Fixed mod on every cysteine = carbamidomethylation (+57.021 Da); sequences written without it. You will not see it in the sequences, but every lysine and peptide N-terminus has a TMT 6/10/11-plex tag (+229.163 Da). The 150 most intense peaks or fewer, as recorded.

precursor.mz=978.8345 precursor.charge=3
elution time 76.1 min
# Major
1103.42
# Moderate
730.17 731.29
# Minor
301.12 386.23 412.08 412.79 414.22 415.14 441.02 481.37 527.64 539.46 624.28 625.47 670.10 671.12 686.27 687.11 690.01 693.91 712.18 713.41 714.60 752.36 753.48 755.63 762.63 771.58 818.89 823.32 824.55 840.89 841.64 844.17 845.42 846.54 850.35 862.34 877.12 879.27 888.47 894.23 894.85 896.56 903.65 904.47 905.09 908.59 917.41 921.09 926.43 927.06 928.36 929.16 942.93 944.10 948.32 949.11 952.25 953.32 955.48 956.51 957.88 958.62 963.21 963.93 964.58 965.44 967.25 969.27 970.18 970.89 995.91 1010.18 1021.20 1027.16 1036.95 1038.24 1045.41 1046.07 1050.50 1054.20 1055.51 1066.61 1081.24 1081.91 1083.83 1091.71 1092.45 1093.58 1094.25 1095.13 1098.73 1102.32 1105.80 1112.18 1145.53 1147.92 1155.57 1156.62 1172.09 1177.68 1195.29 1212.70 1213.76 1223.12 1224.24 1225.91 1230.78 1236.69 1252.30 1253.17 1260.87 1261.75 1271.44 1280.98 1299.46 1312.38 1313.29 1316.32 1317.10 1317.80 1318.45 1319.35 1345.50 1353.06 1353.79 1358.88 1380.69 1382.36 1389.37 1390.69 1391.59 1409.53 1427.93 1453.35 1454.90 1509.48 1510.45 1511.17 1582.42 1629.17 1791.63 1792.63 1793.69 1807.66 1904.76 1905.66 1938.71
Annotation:
y7 730.17
y24++ 1260.87
b2 +AL 414.22
b19++ 1103.42
b2 M+1 415.14
y7 M+1 731.29
Best hit: ALPLQAAGCTGRPLGYYADPSGWGAR (confidence 0.60); else something unlisted (confidence 0.40)
Observed mass: 2933.482 Da

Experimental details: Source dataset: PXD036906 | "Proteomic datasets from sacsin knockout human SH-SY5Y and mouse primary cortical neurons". organism=Mus musculus. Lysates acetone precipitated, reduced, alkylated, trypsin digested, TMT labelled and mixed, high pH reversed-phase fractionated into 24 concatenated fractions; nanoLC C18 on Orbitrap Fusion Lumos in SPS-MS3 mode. Proteolysis: trypsin. MS2 fragmentation method: CID. MS2 resolution: low (0.5 m/z tolerance).